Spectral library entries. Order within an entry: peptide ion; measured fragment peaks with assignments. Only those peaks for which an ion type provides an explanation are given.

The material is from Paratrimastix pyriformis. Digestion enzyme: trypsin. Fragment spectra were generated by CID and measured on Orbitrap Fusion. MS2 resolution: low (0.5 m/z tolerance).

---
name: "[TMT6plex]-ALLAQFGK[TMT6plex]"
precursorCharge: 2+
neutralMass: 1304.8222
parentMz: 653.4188
Mz: [273.3, 301.3, 376.3, 386.3, 414.3, 433.3, 434.1, 499.4, 527.4, 580.3, 581.2, 598.4, 599.4, 644.7, 690.4, 691.3, 708.4, 726.4, 727.6, 779.5, 873.5, 892.5, 893.3, 930.7, 1005.8]
int: [151, 412, 167, 105, 735, 455, 40, 102, 853, 507, 56, 629, 35, 463, 71, 116, 453, 541, 64, 999, 212, 618, 31, 121, 474]
ion: ["a1", "b1", "y1", "a2", "b2", "y2", "y2 13C", "a3", "b3", "y3", "y3 13C", "b4", "b4 13C", "p-H2O²⁺", "y4-H2O", "y4-NH3", "y4", "b5", "b5 13C", "y5", "b6", "y6", "y6 13C", "b7", "y7"]
P(correct): 99%

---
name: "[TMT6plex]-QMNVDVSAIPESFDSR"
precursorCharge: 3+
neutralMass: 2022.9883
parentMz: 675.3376
Mz: [262.3, 419.4, 458.9, 476.0, 493.5, 502.5, 524.2, 529.0, 538.0, 594.5, 603.4, 611.3, 612.4, 643.0, 740.2, 817.4, 818.5, 837.4, 838.5, 950.5, 951.4, 985.5, 986.6, 1074.7, 1075.7, 1108.5, 1187.7]
int: [38, 242, 131, 62, 232, 82, 26, 999, 339, 919, 25, 31, 13, 20, 26, 58, 21, 955, 509, 69, 34, 23, 14, 112, 91, 21, 76]
ion: ["y2", "y7²⁺", "b6²⁺", "y8²⁺", "b7-H2O²⁺", "y9-H2O²⁺ or b7²⁺", "y4", "b8-H2O²⁺", "b8²⁺", "b9²⁺", "b3", "y5", "y5 13C", "b10²⁺", "y6", "b5", "b5 13C", "y7", "y7 13C", "y8", "y8 13C", "b7-H2O", "b7-H2O 13C", "b8", "b8 13C", "y10", "b9"]
P(correct): 99%